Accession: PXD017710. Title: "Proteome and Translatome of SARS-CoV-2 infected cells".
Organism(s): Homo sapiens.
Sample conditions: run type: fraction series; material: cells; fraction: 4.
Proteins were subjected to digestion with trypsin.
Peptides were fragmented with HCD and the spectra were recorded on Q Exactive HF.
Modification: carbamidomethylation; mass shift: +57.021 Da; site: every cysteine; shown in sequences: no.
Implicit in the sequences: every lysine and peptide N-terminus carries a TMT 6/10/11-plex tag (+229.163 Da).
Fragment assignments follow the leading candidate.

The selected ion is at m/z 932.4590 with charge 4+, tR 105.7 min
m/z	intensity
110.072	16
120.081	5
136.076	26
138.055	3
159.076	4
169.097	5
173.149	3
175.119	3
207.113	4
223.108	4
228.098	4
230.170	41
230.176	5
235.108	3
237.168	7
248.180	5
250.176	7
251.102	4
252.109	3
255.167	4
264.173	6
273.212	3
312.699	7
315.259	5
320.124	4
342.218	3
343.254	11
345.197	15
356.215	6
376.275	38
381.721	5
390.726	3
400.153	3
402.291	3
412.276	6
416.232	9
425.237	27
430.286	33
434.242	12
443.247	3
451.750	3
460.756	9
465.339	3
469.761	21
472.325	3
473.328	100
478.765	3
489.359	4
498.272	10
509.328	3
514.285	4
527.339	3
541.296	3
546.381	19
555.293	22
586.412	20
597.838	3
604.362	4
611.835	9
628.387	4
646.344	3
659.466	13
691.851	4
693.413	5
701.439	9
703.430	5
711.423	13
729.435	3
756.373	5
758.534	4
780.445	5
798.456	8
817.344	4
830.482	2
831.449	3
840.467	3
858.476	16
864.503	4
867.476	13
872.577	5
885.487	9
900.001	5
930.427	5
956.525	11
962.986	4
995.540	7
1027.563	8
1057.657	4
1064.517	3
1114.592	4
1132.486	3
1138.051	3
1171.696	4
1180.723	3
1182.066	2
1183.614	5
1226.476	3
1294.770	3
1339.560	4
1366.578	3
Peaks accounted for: 120.081 (F immonium), 136.076 (Y immonium), 159.076 (internal SA), 207.113 (internal SF-28), 223.108 (internal SY-28), 230.170 (whole tag), 235.108 (internal SF), 237.168 (y2^2), 251.102 (internal SY), 315.259 (a1), 342.218 (y4-18^2), 343.254 (b1), 376.275 (y1), 402.291 (a2), 412.276 (b2-18), 430.286 (b2), 473.328 (y2), 498.272 (y6^2), 509.328 (b3-18), 527.339 (b3), 586.412 (y3), 693.413 (b5-18), 701.439 (y4), 711.423 (b5), 780.445 (b6-18), 798.456 (b6), 864.503 (y5), 867.476 (b7-18), 885.487 (b7), 956.525 (b8), 962.986 (y15^2), 995.540 (y6), 1027.563 (b9), 1114.592 (b10), 1183.614 (b11-18)
Peptide: LSPPSSSAASSYSFSDLNSTRGDADMYDLPK via the M+2 peak
Est. probability: 98%
Other possibilities: none
Mods: only the fixed ones; Elemental formula: C155[13C]8H252N38[15N]2O57S; Calculated mass: 3723.7980 Da; Bond coverage: 16 of 30; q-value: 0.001; Protein match: Emerin (EMD, P50402); Protein positions: 48-78; Taxon: Homo sapiens; Residues the ladder does not order: P4-S5, S11-D16, L17-D25